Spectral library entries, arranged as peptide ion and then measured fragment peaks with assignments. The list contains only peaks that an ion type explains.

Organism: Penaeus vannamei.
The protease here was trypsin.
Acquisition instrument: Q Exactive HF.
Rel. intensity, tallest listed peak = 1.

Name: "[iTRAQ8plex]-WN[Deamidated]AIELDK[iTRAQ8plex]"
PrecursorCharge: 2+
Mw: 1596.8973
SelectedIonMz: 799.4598
mass_to_charge: [1147.587,1107.619,992.589,921.558,919.484,808.474,790.451,679.434,677.355,606.316,566.344,491.289,463.294,451.314,159.092,102.055]
int: [0.119,0.191,0.354,0.076,0.090,0.090,0.140,0.113,0.187,0.998,0.186,0.467,0.222,1.000,0.087,0.116]
ann: ["b7","y7","y6","y5","b5","y4","b4","y3","b3","b2","y2","b1","a1","y1","imm. W","imm. E"]
Chance of being right: 99%

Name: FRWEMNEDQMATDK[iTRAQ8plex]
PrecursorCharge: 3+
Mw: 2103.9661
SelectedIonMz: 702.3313
mass_to_charge: [1236.502,1108.450,993.421,869.474,864.381,750.334,738.430,720.426,667.392,619.297,566.346,451.316,305.210,304.172,287.151,159.091,104.053,102.056,101.071]
int: [0.148,0.301,0.109,0.083,0.165,0.146,0.288,0.089,0.394,0.180,0.314,1.000,0.446,0.114,0.110,0.264,0.256,0.140,0.114]
ann: ["b9","b8","b7","y5","b6","b5","y4","y4-H2O","y3","b4","y2","y1","cleaved tag","b2","b2-NH3","imm. W","imm. M","imm. E","imm. Q"]
Chance of being right: 99%

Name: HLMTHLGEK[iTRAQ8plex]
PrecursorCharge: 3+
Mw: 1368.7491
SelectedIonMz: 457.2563
mass_to_charge: [750.470,637.379,620.292,602.279,580.362,562.342,494.788,483.237,465.228,455.240,451.316,444.267,382.188,370.152,364.178,310.652,301.647,251.150,223.155,110.071]
int: [0.108,0.288,0.076,0.042,0.051,0.024,0.025,0.111,0.128,0.035,0.248,0.066,0.035,0.054,0.063,0.186,0.032,0.226,0.216,1.000]
ann: ["y4","y3","b5","b5-H2O","y2","y2-H2O","y6 2+","b4","b4-H2O","a4","y1","y5 2+","b3","int MTH","b3-H2O","b5 2+","b5-H2O 2+","b2","a2","imm. H"]
Chance of being right: 99%

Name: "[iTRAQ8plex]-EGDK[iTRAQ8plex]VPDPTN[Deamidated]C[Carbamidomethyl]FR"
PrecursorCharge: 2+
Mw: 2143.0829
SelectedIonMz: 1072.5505
mass_to_charge: [1710.813,1662.840,1538.773,1349.736,1137.668,1106.496,1063.523,1038.594,1007.421,855.927,818.394,795.344,778.319,777.327,769.888,606.297,597.243,588.280,491.274,482.216,434.248,322.186,314.132,175.118,158.093]
int: [0.025,0.019,0.041,0.219,0.090,0.023,0.041,0.090,0.119,0.016,0.021,1.000,0.043,0.043,0.031,0.136,0.022,0.019,0.022,0.229,0.111,0.014,0.017,0.132,0.015]
ann: ["y12","b10","y10","b7","b5","y9","p-H2O 2+","b4","y8","y12 2+","y11-H2O 2+","y6","y6-NH3","y6-H2O","y10 2+","b3","y4","b3-H2O","b2","y3","b1","y2","int DPT","y1","y1-NH3"]
Chance of being right: 99%

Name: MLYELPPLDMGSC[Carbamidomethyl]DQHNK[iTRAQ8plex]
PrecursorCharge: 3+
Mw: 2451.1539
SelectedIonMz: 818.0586
mass_to_charge: [1380.620,1249.583,901.923,893.415,892.919,853.397,844.395,830.467,813.442,812.460,748.330,702.418,690.818,625.298,565.355,554.266,537.238,509.238,451.312,423.223,408.194,406.197,351.709,326.171,308.197,245.131,217.137,136.076,133.043,110.071,104.053]
int: [0.115,0.141,1.000,0.247,0.153,0.377,0.069,0.104,0.116,0.056,0.101,0.146,0.112,0.070,0.301,0.069,0.339,0.123,0.608,0.384,0.305,0.535,0.066,0.204,0.086,0.667,0.763,0.876,0.082,0.498,0.160]
ann: ["y9","y8","y13 2+","y13-NH3 2+","y13-H2O 2+","y12 2+","y12-H2O 2+","y4","y4-NH3","y4-H2O","y10 2+","y3","y9 2+","y8 2+","y2","int PPLDM","b4","a4","y1","int PPLD","b3","int LYE","y3 2+","int PLD","int LPP","b2","a2","imm. Y","imm. C(cam)","imm. H","imm. M"]
Chance of being right: 99%

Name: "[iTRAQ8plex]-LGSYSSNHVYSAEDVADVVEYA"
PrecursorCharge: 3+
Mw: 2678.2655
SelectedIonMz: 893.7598
mass_to_charge: [1249.644,1150.567,1050.490,1013.512,957.458,907.926,899.427,850.421,785.890,777.377,750.368,741.369,707.354,706.855,625.327,575.788,418.293,305.209,253.119,136.076,110.072,102.055]
int: [0.077,0.079,0.507,0.086,0.179,0.805,0.070,0.165,0.083,0.097,0.090,0.103,0.147,0.141,0.156,0.228,0.201,0.355,0.216,1.000,0.540,0.165]
ann: ["b9","b8","b17 2+","b7","b15 2+","b14 2+","b14-NH3 2+","b13 2+","b12 2+","b12-NH3 2+","b11 2+","b11-H2O 2+","b10 2+ isotope","b10 2+","b9 2+","b8 2+","b1","cleaved tag","y2","imm. Y","imm. H","imm. E"]
Chance of being right: 99%